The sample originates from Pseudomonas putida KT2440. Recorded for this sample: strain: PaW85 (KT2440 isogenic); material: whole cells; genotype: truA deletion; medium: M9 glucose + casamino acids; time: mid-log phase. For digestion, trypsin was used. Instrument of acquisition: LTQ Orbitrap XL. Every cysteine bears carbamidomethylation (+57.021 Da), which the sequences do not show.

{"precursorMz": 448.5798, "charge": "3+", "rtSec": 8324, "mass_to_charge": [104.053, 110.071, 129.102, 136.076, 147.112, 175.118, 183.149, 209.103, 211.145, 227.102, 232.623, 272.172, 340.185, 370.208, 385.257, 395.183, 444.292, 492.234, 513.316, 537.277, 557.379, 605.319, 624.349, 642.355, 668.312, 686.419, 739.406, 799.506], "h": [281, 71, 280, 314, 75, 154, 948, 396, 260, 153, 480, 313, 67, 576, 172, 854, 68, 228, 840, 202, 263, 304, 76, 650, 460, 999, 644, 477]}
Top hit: AHWPLPEQLPR (very strong, 99%)
Modifications: none; Chemical formula: C63H94N18O15; Mass error: +2.2 ppm; Matched intensity: 63%; Bond coverage: 9 of 10; Species: Pseudomonas putida; Observed mass: 1342.718 Da; Order not fixed by the main ion series: A1-H2
Peak labels: 110.071 (Imm-H), 175.118 (y1), 183.149 (internal PL-CO), 209.103 (b2), 211.145 (internal PL), 227.102 (internal PE), 272.172 (y2), 340.185 (internal LPE), 370.208 (y6 2+), 385.257 (y3), 395.183 (b3), 492.234 (b4), 513.316 (y4), 605.319 (b5), 624.349 (y5-H2O), 642.355 (y5), 739.406 (y6)